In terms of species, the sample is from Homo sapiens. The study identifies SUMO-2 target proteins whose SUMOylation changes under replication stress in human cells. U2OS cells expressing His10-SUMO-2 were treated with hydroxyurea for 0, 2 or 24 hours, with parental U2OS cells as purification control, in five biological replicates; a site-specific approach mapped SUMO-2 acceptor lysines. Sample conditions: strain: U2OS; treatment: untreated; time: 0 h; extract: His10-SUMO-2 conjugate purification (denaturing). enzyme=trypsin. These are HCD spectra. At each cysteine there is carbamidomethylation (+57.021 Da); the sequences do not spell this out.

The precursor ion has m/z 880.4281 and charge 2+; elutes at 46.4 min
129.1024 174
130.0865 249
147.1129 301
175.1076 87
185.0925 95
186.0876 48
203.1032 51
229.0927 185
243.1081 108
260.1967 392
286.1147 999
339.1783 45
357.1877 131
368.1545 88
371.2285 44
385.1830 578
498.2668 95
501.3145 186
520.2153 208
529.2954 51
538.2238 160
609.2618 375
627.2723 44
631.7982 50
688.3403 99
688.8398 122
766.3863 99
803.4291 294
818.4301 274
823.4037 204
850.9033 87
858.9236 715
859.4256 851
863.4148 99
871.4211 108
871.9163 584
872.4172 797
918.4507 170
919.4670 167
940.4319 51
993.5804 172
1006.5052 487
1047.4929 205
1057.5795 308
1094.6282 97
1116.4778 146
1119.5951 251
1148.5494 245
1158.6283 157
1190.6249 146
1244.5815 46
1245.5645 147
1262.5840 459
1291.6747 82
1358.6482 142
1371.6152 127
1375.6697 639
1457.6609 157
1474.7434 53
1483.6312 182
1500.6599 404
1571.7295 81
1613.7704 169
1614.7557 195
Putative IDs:
#1 [Carbamyl]-ANGVLNTEDREEEIK	confident
Mods: carbamylation on the N-terminus; Chemical formula: C71H118N22O30; Precursor error: +1.8 ppm; Share of listed intensity explained: 58%; Bond coverage: 12 of 14
Fragment ions:
129.1024 174 y1-H2O
130.0865 249 y1-NH3
147.1129 301 y1
175.1076 87 none
185.0925 95 none
186.0876 48 none
203.1032 51 none
229.0927 185 b2
243.1081 108 none
260.1967 392 y2
286.1147 999 b3
339.1783 45 none
357.1877 131 a4
368.1545 88 b4-NH3
371.2285 44 y3-H2O
385.1830 578 b4
498.2668 95 b5
501.3145 186 none
520.2153 208 none
529.2954 51 none
538.2238 160 none
609.2618 375 none
627.2723 44 none
631.7982 50 y10^2
688.3403 99 y11^2
688.8398 122 y11^2 M+1
766.3863 99 y13^2
803.4291 294 y6
818.4301 274 none
823.4037 204 y14^2
850.9033 87 none
858.9236 715 none
859.4256 851 none
863.4148 99 none
871.4211 108 p-H2O^2
871.9163 584 p-NH3^2
872.4172 797 p-NH3^2 M+1
918.4507 170 y7
919.4670 167 none
940.4319 51 none
993.5804 172 none
1006.5052 487 none
1047.4929 205 y8
1057.5795 308 none
1094.6282 97 none
1116.4778 146 none
1119.5951 251 none
1148.5494 245 y9
1158.6283 157 none
1190.6249 146 none
1244.5815 46 y10-H2O
1245.5645 147 y10-NH3
1262.5840 459 y10
1291.6747 82 none
1358.6482 142 y11-NH3
1371.6152 127 b12
1375.6697 639 y11
1457.6609 157 none
1474.7434 53 y12
1483.6312 182 b13-NH3
1500.6599 404 b13
1571.7295 81 none
1613.7704 169 none
1614.7557 195 none